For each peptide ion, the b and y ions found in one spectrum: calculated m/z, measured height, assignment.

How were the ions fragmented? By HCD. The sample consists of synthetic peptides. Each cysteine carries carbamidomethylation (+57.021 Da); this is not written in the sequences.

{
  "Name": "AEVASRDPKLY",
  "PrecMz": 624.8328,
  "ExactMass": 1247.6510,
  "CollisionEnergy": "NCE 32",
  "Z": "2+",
  "peakList": [[182.0812, 11.18, "y1"], [201.0870, 40.65, "b2"], [295.1652, 14.59, "y2"], [300.1554, 12.38, "b3"], [371.1925, 1.85, "b4"], [423.2602, 5.77, "y3"], [477.7538, 2.35, "b9^2"], [520.3130, 30.00, "y4"], [524.7929, 4.97, "y9^2"], [534.2958, 27.59, "b10^2"], [589.3142, 1.76, "y10^2"], [614.3256, 5.21, "b6"], [729.3526, 100.00, "b7"], [791.4410, 1.48, "y6"], [826.4053, 3.80, "b8"], [878.4730, 9.41, "y7"], [949.5101, 19.97, "y8"], [954.5003, 29.15, "b9"], [1048.5786, 12.68, "y9"]]
}

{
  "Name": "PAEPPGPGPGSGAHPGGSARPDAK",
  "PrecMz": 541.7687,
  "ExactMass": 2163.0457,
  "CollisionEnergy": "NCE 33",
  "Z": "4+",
  "peakList": [[147.1128, 13.99, "y1"], [169.0972, 36.55, "b2"], [218.1499, 35.64, "y2"], [298.1397, 58.59, "b3"], [329.1876, 10.64, "y6^2"], [395.1925, 26.44, "b4"], [430.2296, 13.15, "y4"], [478.2514, 49.00, "y10^2"], [487.9113, 69.24, "y16^3"], [539.2693, 36.67, "y18^3"], [549.2667, 100.00, "b6"], [590.6274, 16.91, "y20^3"], [610.8102, 16.04, "y13^2"], [622.9783, 68.41, "y21^3"], [654.3262, 31.98, "y14^2"], [682.8369, 34.25, "y15^2"], [703.3409, 34.77, "b8"], [731.3633, 89.99, "y16^2"], [759.8740, 41.28, "y17^2"], [885.4375, 17.54, "y20^2"], [955.4955, 50.63, "y10"]]
}

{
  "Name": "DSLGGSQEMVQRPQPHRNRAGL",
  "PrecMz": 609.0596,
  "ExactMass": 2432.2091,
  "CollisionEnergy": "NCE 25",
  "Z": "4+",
  "peakList": [[203.0663, 4.09, "b2"], [316.1503, 1.52, "b3"], [373.1718, 1.48, "b4"], [553.9706, 0.91, "y14^3"], [596.9848, 2.17, "y15^3"], [639.6710, 2.84, "y16^3"], [668.6816, 6.08, "y17^3"], [687.6888, 25.20, "y18^3"], [706.6960, 100.00, "y19^3"], [744.3907, 19.53, "y20^3"]]
}

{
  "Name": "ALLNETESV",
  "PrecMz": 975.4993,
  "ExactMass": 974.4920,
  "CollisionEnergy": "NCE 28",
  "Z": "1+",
  "peakList": [[118.0863, 3.47, "y1"], [185.1284, 45.17, "b2"], [205.1183, 13.04, "y2"], [298.2125, 33.96, "b3"], [334.1609, 8.03, "y3"], [412.2554, 39.11, "b4"], [435.2086, 20.54, "y4"], [541.2980, 100.00, "b5"], [564.2512, 16.00, "y5"], [642.3457, 49.71, "b6"], [678.2941, 21.42, "y6"], [771.3883, 37.43, "b7"], [791.3781, 14.70, "y7"], [858.4203, 29.79, "b8"]]
}

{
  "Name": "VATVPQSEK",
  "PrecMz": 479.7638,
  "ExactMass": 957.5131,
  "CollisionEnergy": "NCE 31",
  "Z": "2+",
  "peakList": [[171.1128, 22.58, "b2"], [272.1605, 10.89, "b3"], [276.1554, 0.42, "y2"], [294.6530, 7.96, "y5^2"], [344.1872, 0.79, "y6^2"], [363.1874, 9.22, "y3"], [371.2289, 0.27, "b4"], [491.2460, 2.09, "y4"], [588.2988, 100.00, "y5"], [687.3672, 10.08, "y6"], [788.4149, 28.15, "y7"], [859.4520, 14.25, "y8"]]
}

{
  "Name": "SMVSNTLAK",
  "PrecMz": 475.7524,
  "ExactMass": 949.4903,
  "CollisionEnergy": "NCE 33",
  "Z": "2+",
  "peakList": [[147.1128, 17.31, "y1"], [218.1499, 13.11, "y2"], [219.0798, 50.34, "b2"], [318.1482, 2.73, "b3"], [331.2340, 11.00, "y3"], [366.7162, 1.00, "y7^2"], [432.2816, 9.32, "y4"], [546.3246, 11.10, "y5"], [633.3566, 85.55, "y6"], [732.4250, 100.00, "y7"], [863.4655, 2.83, "y8"]]
}

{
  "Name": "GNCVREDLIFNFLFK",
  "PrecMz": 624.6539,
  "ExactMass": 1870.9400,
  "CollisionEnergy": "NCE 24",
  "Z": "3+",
  "peakList": [[147.1128, 4.89, "y1"], [172.0717, 9.79, "b2"], [294.1396, 0.93, "b5^2"], [294.1812, 9.63, "y2"], [332.1023, 6.63, "b3"], [334.6920, 0.37, "y5^2"], [358.6609, 0.46, "b6^2"], [407.2653, 3.61, "y3"], [408.2262, 13.57, "y6^2"], [416.1743, 6.57, "b7^2"], [431.1707, 0.83, "b4"], [464.7682, 13.02, "y7^2"], [472.7164, 23.84, "b8^2"], [521.3102, 0.63, "y8^2"], [529.2584, 13.21, "b9^2"], [554.3337, 6.51, "y4"], [587.2719, 2.80, "b5"], [602.7926, 1.79, "b10^2"], [659.8141, 1.73, "b11^2"], [668.3766, 21.51, "y5"], [716.3145, 1.21, "b6"], [721.3956, 9.22, "y11^2"], [733.3483, 3.87, "b12^2"], [770.9297, 17.04, "y12^2"], [789.8903, 1.31, "b13^2"], [815.4450, 100.00, "y6"], [831.3414, 11.78, "b7"], [850.9451, 31.74, "y13^2"], [863.4245, 0.36, "b14^2"], [928.5291, 21.26, "y7"], [944.4254, 45.41, "b8"], [1041.6132, 2.13, "y8"], [1057.5095, 10.30, "b9"], [1156.6401, 0.53, "y9"], [1204.5779, 0.47, "b10"], [1285.6827, 0.42, "y10"], [1318.6208, 0.39, "b11"], [1578.7733, 0.29, "b13"]]
}